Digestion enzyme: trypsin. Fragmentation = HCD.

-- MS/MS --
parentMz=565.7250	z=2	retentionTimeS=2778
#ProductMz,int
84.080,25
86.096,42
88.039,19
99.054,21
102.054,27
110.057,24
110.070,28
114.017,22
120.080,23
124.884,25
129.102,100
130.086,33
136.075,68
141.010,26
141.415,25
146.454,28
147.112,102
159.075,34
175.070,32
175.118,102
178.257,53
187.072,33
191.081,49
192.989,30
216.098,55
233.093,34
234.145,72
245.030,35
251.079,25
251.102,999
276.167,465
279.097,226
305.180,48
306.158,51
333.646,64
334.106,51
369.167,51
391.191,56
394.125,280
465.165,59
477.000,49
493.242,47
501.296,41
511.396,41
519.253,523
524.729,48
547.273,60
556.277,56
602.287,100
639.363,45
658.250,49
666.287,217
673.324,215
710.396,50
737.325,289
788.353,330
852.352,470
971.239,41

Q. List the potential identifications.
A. DYDAM[Oxidation]GADTR
Confidence: 99%
Not ruled out: nothing close

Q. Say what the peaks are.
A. a2 (251.102) | y5 (519.253) | y8 (852.352) | y2 (276.167) | y8-CH4SO (788.353) | y7 (737.325) | b3 (394.125) | b2 (279.097) | y6 (666.287) | y7-CH4SO (673.324) | y1 (175.118) | y6-CH4SO (602.287) | Imm-Y (136.075) | y6++ (333.646) | b4 (465.165) | y3 (391.191) | internal DAM[Oxidation] (334.106) | y7++ (369.167) | internal DA-CO (159.075) | internal DA (187.072) | a1 (88.039)

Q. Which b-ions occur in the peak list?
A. b2, b3 and b4.

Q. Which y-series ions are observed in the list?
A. y1, y2, y3, y5, y6, y7 and y8.

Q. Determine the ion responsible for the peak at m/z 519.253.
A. m/z 519.253, ion y5, the last 5 residues (GADTR), charge 1+.